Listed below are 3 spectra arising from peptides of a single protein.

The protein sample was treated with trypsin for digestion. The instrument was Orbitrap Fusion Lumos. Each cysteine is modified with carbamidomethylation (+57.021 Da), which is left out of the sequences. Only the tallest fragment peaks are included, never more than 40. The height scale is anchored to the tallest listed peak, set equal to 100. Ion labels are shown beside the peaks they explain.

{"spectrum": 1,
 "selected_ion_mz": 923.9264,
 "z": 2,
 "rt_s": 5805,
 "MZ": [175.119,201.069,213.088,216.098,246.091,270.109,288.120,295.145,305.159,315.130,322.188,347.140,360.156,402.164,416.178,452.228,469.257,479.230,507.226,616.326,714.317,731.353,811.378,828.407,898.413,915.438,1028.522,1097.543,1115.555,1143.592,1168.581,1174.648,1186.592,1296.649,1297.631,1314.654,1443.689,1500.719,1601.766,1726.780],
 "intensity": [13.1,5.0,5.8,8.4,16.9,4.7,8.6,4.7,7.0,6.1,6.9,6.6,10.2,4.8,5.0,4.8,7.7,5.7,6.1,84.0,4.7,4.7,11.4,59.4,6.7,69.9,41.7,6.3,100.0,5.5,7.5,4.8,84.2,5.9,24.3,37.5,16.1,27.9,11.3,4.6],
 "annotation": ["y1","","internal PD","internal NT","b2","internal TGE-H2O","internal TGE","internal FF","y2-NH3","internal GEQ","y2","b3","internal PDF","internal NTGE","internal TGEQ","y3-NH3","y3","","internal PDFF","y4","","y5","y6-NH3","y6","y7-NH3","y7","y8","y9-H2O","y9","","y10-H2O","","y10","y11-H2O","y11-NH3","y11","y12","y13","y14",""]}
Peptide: MNTGEQASLSPDFFFR (99%)

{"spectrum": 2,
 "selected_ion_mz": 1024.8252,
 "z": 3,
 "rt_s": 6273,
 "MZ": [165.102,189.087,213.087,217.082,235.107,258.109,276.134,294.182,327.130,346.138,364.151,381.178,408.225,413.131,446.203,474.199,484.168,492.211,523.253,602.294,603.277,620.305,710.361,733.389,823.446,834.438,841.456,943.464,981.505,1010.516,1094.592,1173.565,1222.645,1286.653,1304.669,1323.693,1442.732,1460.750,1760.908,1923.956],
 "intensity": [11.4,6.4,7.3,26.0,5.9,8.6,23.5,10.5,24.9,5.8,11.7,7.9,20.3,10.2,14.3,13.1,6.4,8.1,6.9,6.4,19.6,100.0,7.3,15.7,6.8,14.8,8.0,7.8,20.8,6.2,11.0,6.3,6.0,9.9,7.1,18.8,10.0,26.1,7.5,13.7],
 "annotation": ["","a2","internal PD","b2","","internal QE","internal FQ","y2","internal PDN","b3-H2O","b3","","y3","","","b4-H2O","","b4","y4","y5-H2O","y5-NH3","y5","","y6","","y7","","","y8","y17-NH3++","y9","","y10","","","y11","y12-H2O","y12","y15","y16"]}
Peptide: TDFQEGDAATLYNSVHTQIFTLPDNFK (99%)

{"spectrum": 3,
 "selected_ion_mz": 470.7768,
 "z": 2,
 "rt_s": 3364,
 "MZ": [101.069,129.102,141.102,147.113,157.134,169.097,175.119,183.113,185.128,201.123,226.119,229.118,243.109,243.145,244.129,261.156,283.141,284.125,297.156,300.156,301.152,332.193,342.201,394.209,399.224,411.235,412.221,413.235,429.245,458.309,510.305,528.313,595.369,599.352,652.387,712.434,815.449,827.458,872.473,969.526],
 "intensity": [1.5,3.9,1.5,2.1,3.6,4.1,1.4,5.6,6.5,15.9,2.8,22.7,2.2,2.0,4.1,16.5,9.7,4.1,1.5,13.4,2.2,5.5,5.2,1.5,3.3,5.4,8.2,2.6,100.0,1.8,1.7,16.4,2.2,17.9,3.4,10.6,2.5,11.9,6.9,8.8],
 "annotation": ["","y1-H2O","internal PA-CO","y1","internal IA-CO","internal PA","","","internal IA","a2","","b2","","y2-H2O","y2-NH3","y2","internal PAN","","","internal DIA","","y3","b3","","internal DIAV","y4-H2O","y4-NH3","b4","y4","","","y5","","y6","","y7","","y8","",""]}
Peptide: IDIAVPANK (99%)
Likely also present: GGQVVPGYGHAVLR/3 at m/z 470.59, with 175.119 y1; 243.109 b3; 458.309 y4; 595.369 y5; 652.387 y6; 815.449 y7; 872.473 y8; 969.526 y9

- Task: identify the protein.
  Persulfide dioxygenase ETHE1, mitochondrial (g.29162, A0A1B6FJV1, Cuerna arida).

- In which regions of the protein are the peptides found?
  MNTGEQASLSPDFFFR (51-66), TDFQEGDAATLYNSVHTQIFTLPDNFK (204-230), IDIAVPANK (277-285).

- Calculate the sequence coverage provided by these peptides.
  18% of the protein: 52 of 292 residues.